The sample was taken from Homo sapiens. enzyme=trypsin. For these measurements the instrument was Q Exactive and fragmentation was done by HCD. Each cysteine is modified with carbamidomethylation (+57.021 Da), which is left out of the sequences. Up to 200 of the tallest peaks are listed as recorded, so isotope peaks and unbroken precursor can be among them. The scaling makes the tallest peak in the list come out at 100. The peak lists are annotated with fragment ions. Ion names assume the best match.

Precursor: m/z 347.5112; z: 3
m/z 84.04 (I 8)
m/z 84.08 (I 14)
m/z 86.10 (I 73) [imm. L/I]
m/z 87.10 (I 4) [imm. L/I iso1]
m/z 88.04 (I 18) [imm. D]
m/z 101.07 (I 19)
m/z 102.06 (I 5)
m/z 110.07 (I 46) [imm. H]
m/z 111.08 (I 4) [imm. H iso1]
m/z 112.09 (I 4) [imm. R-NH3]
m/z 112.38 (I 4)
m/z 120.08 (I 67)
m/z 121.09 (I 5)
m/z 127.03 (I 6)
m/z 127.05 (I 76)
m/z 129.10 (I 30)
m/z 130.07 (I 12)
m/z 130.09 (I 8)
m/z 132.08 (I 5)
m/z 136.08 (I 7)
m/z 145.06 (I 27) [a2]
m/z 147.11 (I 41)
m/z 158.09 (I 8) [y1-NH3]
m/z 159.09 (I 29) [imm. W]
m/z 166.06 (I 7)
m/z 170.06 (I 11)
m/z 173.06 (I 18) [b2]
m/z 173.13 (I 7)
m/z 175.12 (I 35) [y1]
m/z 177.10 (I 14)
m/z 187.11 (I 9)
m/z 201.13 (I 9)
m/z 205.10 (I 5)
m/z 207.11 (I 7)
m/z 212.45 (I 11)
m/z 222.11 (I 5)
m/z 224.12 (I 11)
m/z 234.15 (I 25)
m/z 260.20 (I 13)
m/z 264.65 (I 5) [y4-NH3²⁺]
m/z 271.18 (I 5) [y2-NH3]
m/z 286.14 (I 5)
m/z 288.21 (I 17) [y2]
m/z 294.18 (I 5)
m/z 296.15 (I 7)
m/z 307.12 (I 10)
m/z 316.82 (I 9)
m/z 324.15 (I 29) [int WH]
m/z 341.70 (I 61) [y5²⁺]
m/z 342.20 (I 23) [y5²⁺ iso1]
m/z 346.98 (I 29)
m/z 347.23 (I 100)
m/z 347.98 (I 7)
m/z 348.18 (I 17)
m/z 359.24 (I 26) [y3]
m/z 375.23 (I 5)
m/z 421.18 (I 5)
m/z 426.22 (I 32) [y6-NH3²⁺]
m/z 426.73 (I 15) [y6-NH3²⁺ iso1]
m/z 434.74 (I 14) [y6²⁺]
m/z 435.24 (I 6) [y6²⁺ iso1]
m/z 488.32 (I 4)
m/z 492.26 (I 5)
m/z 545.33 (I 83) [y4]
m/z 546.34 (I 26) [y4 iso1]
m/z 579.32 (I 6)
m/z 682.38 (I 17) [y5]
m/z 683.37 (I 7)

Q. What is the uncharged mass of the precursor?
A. It is 1039.512 Da, since (m/z − 1.00728) × 3 gives that value.

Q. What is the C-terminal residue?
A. The residue is arginine (R).

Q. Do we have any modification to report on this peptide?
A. None to report.

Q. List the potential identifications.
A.
1. GDWHWALR (confident, 99%)

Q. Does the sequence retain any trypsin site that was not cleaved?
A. No missed sites.